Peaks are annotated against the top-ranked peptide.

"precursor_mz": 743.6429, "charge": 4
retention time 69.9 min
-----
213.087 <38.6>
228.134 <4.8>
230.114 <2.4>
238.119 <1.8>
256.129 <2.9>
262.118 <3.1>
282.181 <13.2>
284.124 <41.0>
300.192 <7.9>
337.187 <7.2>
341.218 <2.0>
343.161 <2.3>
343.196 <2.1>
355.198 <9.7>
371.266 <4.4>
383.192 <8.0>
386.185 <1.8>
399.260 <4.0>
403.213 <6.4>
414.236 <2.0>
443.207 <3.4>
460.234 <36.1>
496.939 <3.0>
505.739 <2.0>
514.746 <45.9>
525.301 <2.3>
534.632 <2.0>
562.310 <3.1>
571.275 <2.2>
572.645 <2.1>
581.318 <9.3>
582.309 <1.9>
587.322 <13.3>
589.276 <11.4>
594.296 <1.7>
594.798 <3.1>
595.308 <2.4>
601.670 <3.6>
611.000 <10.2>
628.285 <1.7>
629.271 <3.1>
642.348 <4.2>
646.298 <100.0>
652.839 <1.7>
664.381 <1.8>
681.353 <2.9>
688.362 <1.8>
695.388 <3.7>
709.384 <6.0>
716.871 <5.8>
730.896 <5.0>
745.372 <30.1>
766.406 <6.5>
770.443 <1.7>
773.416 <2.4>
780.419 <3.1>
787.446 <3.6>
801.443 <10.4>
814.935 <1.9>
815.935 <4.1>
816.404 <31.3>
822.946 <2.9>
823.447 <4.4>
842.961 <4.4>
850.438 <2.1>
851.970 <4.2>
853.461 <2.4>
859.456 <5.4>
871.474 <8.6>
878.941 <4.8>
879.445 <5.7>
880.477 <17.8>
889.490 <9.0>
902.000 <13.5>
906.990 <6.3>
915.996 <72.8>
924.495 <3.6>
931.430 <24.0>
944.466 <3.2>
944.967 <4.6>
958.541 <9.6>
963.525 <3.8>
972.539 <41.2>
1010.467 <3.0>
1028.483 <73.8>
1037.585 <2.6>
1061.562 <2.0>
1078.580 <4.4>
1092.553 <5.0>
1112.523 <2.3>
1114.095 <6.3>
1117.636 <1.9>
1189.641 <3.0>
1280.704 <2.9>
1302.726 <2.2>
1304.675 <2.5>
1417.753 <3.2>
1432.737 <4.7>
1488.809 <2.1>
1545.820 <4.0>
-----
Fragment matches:
403.213 y_3 +PMR
460.234 y_4 +G
589.276 y_5 +E
646.298 y_6 +G
745.372 y_7 +V
816.404 y_8 +A
931.430 y_9 +D
1028.483 y_10 +P
514.746 y_10²⁺
300.192 b_3 +ISV
399.260 b_4 +V
642.348 b_7 +GAD
770.443 b_8 +K
1117.636 b_11 +HPL
1280.704 b_12 +Y
1417.753 b_13 +H
709.384 b_13²⁺
1488.809 b_14 +A
496.939 b_14³⁺
801.443 b_15²⁺ +L
534.632 b_15³⁺
851.970 b_16²⁺ +T
880.477 b_17²⁺ +G
587.322 b_17³⁺
915.996 b_18²⁺ +A
611.000 b_18³⁺
972.539 b_19²⁺ +I
1078.580 b_21²⁺ +PD
1114.095 b_22²⁺ +A
386.185 y_3-NH3
443.207 y_4-NH3
628.285 y_6-H2O
629.271 y_6-NH3
1010.467 y_10-H2O
505.739 y_10-H2O²⁺
1092.553 y_21-H2O²⁺
282.181 b_3-H2O
889.490 b_9-H2O
842.961 b_16-H2O²⁺
871.474 b_17-H2O²⁺
906.990 b_18-H2O²⁺
963.525 b_19-H2O²⁺
371.266 a_4
213.087 internal-PD
228.134 internal-VGA
230.114 internal-TGA
284.124 internal-PDA
343.161 internal-VGAD
343.196 internal-SVVG
383.192 internal-PDAV
695.388 internal-PLYHAL
Possible sequences:
- ISVVGADKHPLYHALTGAIPDAVGEGPMR [confident, 99%]
Formula: C132H211N37O39S; Mass error: +1.3 ppm; Cleavages seen: 20 of 28; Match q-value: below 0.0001; Protein match: Glutathione peroxidase (MXAN_7090, Q1CWM0); Residues: 97-125; Observed mass: 2970.542 Da; Order not fixed by the main ion series: I1-V3, G5-D7, H9-L11, P27-R29

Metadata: The sample was obtained from Myxococcus xanthus DK 1622. The sample: strain: DK1622 derivative. Protease: trypsin. Instrument | Q Exactive.